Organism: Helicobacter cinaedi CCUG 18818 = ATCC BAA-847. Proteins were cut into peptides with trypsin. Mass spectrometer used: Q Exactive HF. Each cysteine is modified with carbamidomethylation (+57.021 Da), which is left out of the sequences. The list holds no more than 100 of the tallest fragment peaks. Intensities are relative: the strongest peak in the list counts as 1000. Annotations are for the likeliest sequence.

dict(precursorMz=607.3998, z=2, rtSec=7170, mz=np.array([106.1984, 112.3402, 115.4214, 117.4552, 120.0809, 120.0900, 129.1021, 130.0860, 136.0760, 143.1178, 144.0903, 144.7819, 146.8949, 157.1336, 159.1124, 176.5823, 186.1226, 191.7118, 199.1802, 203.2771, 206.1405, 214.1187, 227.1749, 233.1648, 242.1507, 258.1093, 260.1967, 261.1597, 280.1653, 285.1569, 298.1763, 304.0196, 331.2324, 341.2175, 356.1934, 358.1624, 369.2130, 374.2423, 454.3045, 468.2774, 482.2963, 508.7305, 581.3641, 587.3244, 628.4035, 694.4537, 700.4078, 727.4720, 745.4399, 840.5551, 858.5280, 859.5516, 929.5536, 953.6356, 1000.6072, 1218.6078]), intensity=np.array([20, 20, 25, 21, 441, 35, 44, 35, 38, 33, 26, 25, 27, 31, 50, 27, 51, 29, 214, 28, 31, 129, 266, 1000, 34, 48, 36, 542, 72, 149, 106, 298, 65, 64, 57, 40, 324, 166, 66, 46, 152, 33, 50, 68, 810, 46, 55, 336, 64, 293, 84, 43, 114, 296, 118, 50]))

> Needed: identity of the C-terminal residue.
Lysine, i.e. K.

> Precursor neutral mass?
1212.785 Da, from (m/z − 1.00728) × 2.

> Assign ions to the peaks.
233.1648,a2
628.4035,y6
261.1597,b2
120.0809,imm(F)
727.4720,y7
369.2130,internal PSLA
953.6356,y9
840.5551,y8
227.1749,internal II
199.1802,internal II-CO
374.2423,b3
482.2963,internal PSLAI
298.1763,internal PSL
280.1653,internal PSL-H2O
331.2324,y3
129.1021,y1-H2O
260.1967,y2
130.0860,y1-NH3

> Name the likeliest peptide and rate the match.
{"FIIIVPSLAIK": 0.99}

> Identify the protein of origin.
Restriction endonuclease EcoP15I (HCBAA847_1429, A0AAI8MNR3), residues 102 to 112 (other genes whose proteins hold it: 1).

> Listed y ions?
y2, y3, y6, y7, y8 and y9.